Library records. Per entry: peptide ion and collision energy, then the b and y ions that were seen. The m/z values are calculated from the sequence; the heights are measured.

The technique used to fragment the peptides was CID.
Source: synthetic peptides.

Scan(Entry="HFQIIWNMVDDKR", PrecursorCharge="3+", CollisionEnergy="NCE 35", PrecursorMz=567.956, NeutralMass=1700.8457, peakList=[(175.1190,0.100,"y1"),(209.6241,0.040,"y3^2+"),(267.1375,0.040,"y4^2+"),(285.1346,0.290,"b2"),(303.2139,0.710,"y2"),(316.6718,0.090,"y5^2+"),(320.1843,0.040,"b5^2+"),(382.1920,0.100,"y6^2+"),(413.1932,0.260,"b3"),(418.2408,0.120,"y3"),(439.2134,0.190,"y7^2+"),(470.2454,0.140,"b7^2+"),(526.2772,0.520,"b4"),(532.2531,0.390,"y8^2+"),(533.2678,0.580,"y4"),(535.7656,0.250,"b8^2+"),(585.2999,0.060,"b9^2+"),(588.7952,0.070,"y9^2+"),(632.3362,0.770,"y5"),(639.3613,1.000,"b5"),(642.8134,0.030,"b10^2+"),(645.3372,0.140,"y10^2+"),(700.3268,0.280,"b11^2+"),(709.3665,0.400,"y11^2+"),(763.3767,0.470,"y6"),(764.3743,0.170,"b12^2+"),(782.9007,0.750,"y12^2+"),(825.4406,0.260,"b6"),(877.4196,0.300,"y7"),(939.4835,0.460,"b7"),(1063.4989,0.120,"y8"),(1070.5240,0.130,"b8"),(1169.5924,0.010,"b9"),(1176.5830,0.020,"y9"),(1399.6464,0.030,"b11")])

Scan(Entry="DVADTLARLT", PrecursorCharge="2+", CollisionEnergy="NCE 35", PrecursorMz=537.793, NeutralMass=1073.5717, peakList=[(215.1026,0.254,"b2"),(233.1496,0.254,"y2"),(286.1397,0.068,"b3"),(389.2507,0.322,"y3"),(401.1667,0.119,"b4"),(421.7220,0.746,"b8^2+"),(430.7455,0.102,"y8^2+"),(460.2878,0.644,"y4"),(478.2640,0.559,"b9^2+"),(480.2797,0.034,"y9^2+"),(502.2144,0.220,"b5"),(573.3719,0.237,"y5"),(615.2985,0.390,"b6"),(674.4196,0.203,"y6"),(686.3356,0.220,"b7"),(789.4465,0.220,"y7"),(842.4366,1.000,"b8"),(860.4836,0.441,"y8"),(955.5208,0.542,"b9")])

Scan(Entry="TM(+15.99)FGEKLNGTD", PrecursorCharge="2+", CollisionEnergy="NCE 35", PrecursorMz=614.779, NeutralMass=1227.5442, peakList=[(235.0925,0.030,"y2"),(249.0903,0.230,"b2"),(292.1139,0.060,"y3"),(324.1716,0.020,"y6^2+"),(355.6625,0.040,"b6^2+"),(388.6929,0.040,"y7^2+"),(396.1588,0.120,"b3"),(406.1569,0.040,"y4"),(412.2046,0.020,"b7^2+"),(417.2036,0.020,"y8^2+"),(453.1802,0.100,"b4"),(469.2260,0.050,"b8^2+"),(490.7378,0.090,"y9^2+"),(497.7368,0.080,"b9^2+"),(519.2409,0.070,"y5"),(548.2606,0.530,"b10^2+"),(564.2555,0.130,"y10^2+"),(582.2228,0.190,"b5"),(647.3359,0.130,"y6"),(710.3178,0.060,"b6"),(776.3785,0.070,"y7"),(823.4019,0.140,"b7"),(833.4000,0.300,"y8"),(937.4448,0.220,"b8"),(980.4683,1.000,"y9"),(994.4662,0.090,"b9"),(1095.5139,0.020,"b10")])

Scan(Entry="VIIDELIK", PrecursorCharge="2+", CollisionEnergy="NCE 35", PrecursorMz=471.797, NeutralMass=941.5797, peakList=[(213.1598,0.260,"b2"),(326.2438,0.020,"b3"),(617.3505,0.090,"y5"),(683.3974,0.010,"b6"),(730.4345,1.000,"y6"),(796.4815,0.020,"b7"),(843.5186,0.030,"y7")])